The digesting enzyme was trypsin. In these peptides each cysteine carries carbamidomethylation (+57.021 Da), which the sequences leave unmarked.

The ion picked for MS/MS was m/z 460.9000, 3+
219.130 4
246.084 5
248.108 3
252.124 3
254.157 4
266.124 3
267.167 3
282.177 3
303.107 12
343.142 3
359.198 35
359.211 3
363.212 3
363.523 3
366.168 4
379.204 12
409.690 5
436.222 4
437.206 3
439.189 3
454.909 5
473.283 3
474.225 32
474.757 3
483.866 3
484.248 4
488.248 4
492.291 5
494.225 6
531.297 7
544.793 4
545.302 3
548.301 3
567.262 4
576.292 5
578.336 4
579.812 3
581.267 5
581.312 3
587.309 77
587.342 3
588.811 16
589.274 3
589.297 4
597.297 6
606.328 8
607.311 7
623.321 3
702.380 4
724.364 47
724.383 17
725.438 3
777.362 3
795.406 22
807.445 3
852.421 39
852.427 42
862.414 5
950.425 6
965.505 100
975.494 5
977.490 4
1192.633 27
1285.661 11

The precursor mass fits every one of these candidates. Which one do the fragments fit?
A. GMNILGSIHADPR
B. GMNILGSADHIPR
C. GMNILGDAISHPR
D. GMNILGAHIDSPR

D - GMNILGAHIDSPR.

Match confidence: confident, 99%
Marked peaks: y(3) at 359.198; y(4) at 474.225; y(5) at 587.309; y(6) at 724.383; y(7) at 795.406; y(8) at 852.427; y(9) at 965.505; y(11) at 1192.633; b(3) at 303.107; y(2)-H2O at 254.157; y(10)-NH3^2 at 531.297; b(8)-NH3 at 777.362; precursor-H2O^3 at 454.909; internal-GAH at 266.124; internal-LGAH at 379.204; internal-AHID at 437.206